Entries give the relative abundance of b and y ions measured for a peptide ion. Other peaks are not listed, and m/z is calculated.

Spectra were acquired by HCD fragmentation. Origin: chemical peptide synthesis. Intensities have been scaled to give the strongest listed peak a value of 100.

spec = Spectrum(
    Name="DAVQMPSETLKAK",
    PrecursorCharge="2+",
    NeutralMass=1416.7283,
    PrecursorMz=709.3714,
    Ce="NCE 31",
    mass_to_charge=[1271.63, 1231.67, 1132.60, 1004.54, 959.41, 873.50, 776.45, 689.42, 651.86, 642.29, 616.34, 566.81, 560.38, 545.24, 502.78, 459.33, 437.26, 414.20, 346.24, 286.14, 218.15, 187.07, 147.11],
    i=[1, 1, 16, 37, 1, 100, 5, 2, 3, 1, 7, 5, 4, 9, 3, 3, 6, 23, 6, 32, 4, 25, 2],
    ion=["b12", "y11", "y10", "y9", "b9", "y8", "y7", "y6", "y12^2", "b6", "y11^2", "y10^2", "y5", "b5", "y9^2", "y4", "y8^2", "b4", "y3", "b3", "y2", "b2", "y1"]
)

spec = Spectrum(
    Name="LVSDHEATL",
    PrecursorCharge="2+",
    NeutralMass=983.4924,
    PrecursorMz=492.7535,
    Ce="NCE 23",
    mass_to_charge=[871.42, 853.41, 772.35, 752.36, 685.32, 681.32, 570.29, 552.28, 436.21, 427.21, 376.68, 304.19, 300.19, 233.15, 213.16, 132.10],
    i=[13, 29, 100, 20, 1, 3, 2, 1, 1, 8, 2, 1, 1, 14, 38, 19],
    ion=["y8", "b8", "y7", "b7", "y6", "b6", "y5", "b5", "y8^2", "b8^2", "b7^2", "y3", "b3", "y2", "b2", "y1"]
)

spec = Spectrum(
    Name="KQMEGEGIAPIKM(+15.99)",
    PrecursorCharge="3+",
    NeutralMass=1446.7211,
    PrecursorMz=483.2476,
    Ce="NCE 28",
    mass_to_charge=[944.45, 873.41, 760.33, 745.43, 703.31, 688.41, 575.32, 574.27, 517.24, 504.29, 472.73, 437.21, 407.23, 388.20, 380.67, 352.16, 344.71, 294.15, 288.16, 257.16, 252.65, 166.05],
    i=[5, 30, 74, 4, 9, 2, 59, 5, 4, 100, 1, 3, 8, 3, 7, 3, 1, 24, 26, 1, 44, 4],
    ion=["b9", "b8", "b7", "y7", "b6", "y6", "y5", "b5", "b4", "y4", "b9^2", "b8^2", "y3", "b3", "b7^2", "b6^2", "y6^2", "y2", "y5^2", "b2", "y4^2", "y1"]
)

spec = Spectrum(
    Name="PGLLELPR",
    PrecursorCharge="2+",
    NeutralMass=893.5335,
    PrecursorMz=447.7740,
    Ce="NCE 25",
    mass_to_charge=[797.49, 740.47, 627.38, 623.38, 514.30, 510.29, 385.26, 381.25, 370.74, 272.17, 268.17, 175.12, 155.08],
    i=[97, 46, 100, 7, 84, 14, 32, 21, 3, 16, 70, 6, 62],
    ion=["y7", "y6", "y5", "b6", "y4", "b5", "y3", "b4", "y6^2", "y2", "b3", "y1", "b2"]
)

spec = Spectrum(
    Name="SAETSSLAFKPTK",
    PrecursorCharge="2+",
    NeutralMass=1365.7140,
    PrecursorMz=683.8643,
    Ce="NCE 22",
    mass_to_charge=[1220.62, 1208.65, 1079.61, 1022.52, 978.56, 894.42, 891.53, 804.50, 747.35, 691.41, 676.31, 620.38, 604.83, 563.23, 540.31, 489.78, 476.20, 473.31, 389.17, 346.21, 345.21, 288.12, 248.16, 159.08, 147.11],
    i=[14, 19, 50, 11, 61, 21, 57, 32, 28, 84, 16, 51, 100, 8, 55, 4, 14, 46, 25, 9, 98, 33, 5, 35, 10],
    ion=["b12", "y11", "y10", "b10", "y9", "b9", "y8", "y7", "b8", "y6", "b7", "y5", "y11^2", "b6", "y10^2", "y9^2", "b5", "y4", "b4", "y6^2", "y3", "b3", "y2", "b2", "y1"]
)

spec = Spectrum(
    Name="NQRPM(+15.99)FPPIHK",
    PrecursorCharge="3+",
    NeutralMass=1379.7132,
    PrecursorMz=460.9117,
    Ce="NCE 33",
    mass_to_charge=[1097.56, 790.37, 738.43, 643.30, 633.84, 591.36, 569.81, 549.28, 494.31, 491.76, 444.21, 443.24, 399.21, 397.26, 395.69, 322.15, 296.18, 284.17, 248.63, 243.11, 200.11, 147.11],
    i=[2, 8, 12, 13, 13, 100, 18, 2, 55, 10, 5, 4, 11, 5, 3, 10, 21, 41, 1, 7, 3, 25],
    ion=["b9", "b6", "y6", "b5", "y10^2", "y5", "y9^2", "b9^2", "y4", "y8^2", "b7^2", "y7^2", "b3", "y3", "b6^2", "b5^2", "y5^2", "y2", "b4^2", "b2", "b3^2", "y1"]
)

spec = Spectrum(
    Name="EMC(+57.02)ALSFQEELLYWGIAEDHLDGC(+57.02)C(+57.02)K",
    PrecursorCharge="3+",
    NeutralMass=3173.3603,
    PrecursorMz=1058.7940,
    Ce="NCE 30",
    mass_to_charge=[1836.80, 1723.72, 1560.66, 1374.58, 1342.11, 1317.56, 1285.57, 1242.05, 1204.47, 1168.52, 1133.44, 1104.49, 1004.39, 975.45, 918.91, 889.37, 862.36, 780.83, 752.31, 687.79, 639.22, 605.24, 524.20, 492.16, 421.12, 307.14, 261.09, 147.11],
    i=[6, 33, 67, 100, 8, 8, 33, 14, 63, 7, 24, 25, 25, 7, 16, 40, 32, 28, 24, 16, 28, 7, 43, 20, 37, 8, 16, 6],
    ion=["y15", "y14", "y13", "y12", "y22^2", "y11", "y21^2", "y20^2", "y10", "y19^2", "y9", "y18^2", "y8", "y16^2", "y15^2", "y7", "y14^2", "y13^2", "y6", "y12^2", "y5", "b5", "y4", "b4", "b3", "y2", "b2", "y1"]
)

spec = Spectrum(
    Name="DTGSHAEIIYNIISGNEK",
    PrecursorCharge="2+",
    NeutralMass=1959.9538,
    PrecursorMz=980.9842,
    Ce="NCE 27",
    mass_to_charge=[1814.86, 1600.83, 1571.77, 1514.75, 1463.77, 1427.72, 1392.74, 1314.63, 1263.69, 1201.55, 1150.61, 1087.51, 1037.53, 924.44, 923.47, 907.93, 874.46, 872.95, 844.44, 811.36, 800.92, 760.42, 757.88, 698.27, 657.82, 647.34, 601.28, 569.23, 544.26, 534.25, 498.19, 447.22, 390.20, 361.14, 276.16, 217.08, 147.11],
    i=[4, 7, 2, 5, 54, 30, 55, 35, 42, 29, 84, 27, 78, 71, 65, 9, 35, 21, 10, 87, 50, 16, 2, 89, 8, 53, 9, 76, 4, 100, 51, 40, 13, 4, 12, 3, 11],
    ion=["b17", "y14", "b15", "b14", "y13", "b13", "y12", "b12", "y11", "b11", "y10", "b10", "y9", "b9", "y17^2", "b17^2", "y8", "y16^2", "y15^2", "b8", "y14^2", "y7", "b14^2", "b7", "b12^2", "y6", "b11^2", "b6", "b10^2", "y5", "b5", "y4", "y3", "b4", "y2", "b2", "y1"]
)

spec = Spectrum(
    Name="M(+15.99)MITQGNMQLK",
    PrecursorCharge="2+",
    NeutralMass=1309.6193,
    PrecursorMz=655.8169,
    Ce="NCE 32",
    mass_to_charge=[1032.55, 919.47, 818.42, 690.36, 633.34, 519.30, 493.21, 392.17, 388.26, 279.08, 260.20, 147.11],
    i=[23, 35, 11, 27, 5, 10, 6, 14, 8, 100, 18, 30],
    ion=["y9", "y8", "y7", "y6", "y5", "y4", "b4", "b3", "y3", "b2", "y2", "y1"]
)

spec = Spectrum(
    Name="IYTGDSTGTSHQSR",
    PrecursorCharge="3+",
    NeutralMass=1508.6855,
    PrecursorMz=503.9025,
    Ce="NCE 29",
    mass_to_charge=[1132.50, 1075.48, 960.45, 873.42, 772.37, 715.35, 698.81, 637.28, 617.28, 614.30, 566.75, 538.24, 527.27, 480.73, 437.21, 390.21, 386.69, 378.20, 307.65, 277.15, 264.14, 262.15, 175.12],
    i=[2, 1, 3, 4, 10, 3, 29, 1, 100, 7, 24, 8, 5, 12, 4, 5, 2, 2, 1, 15, 1, 3, 1],
    ion=["y11", "y10", "y9", "y8", "y7", "y6", "y13^2", "b6", "y12^2", "y5", "y11^2", "y10^2", "y4", "y9^2", "y8^2", "y3", "y7^2", "b3", "y5^2", "b2", "y4^2", "y2", "y1"]
)

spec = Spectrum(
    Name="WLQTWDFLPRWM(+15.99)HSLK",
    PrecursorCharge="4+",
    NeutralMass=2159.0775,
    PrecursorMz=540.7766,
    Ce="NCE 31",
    mass_to_charge=[1070.56, 977.45, 866.94, 830.38, 817.40, 816.41, 723.37, 715.36, 665.86, 592.32, 535.78, 529.28, 487.26, 484.29, 428.23, 395.22, 357.52, 347.23, 300.17, 260.20, 147.11],
    i=[4, 2, 8, 7, 6, 14, 53, 4, 44, 26, 100, 7, 2, 4, 10, 2, 3, 7, 11, 7, 12],
    ion=["y8", "b7", "y13^2", "b6", "y6", "y12^2", "y11^2", "b5", "y10^2", "y9^2", "y8^2", "b4", "y7^2", "y4", "b3", "y9^3", "y8^3", "y3", "b2", "y2", "y1"]
)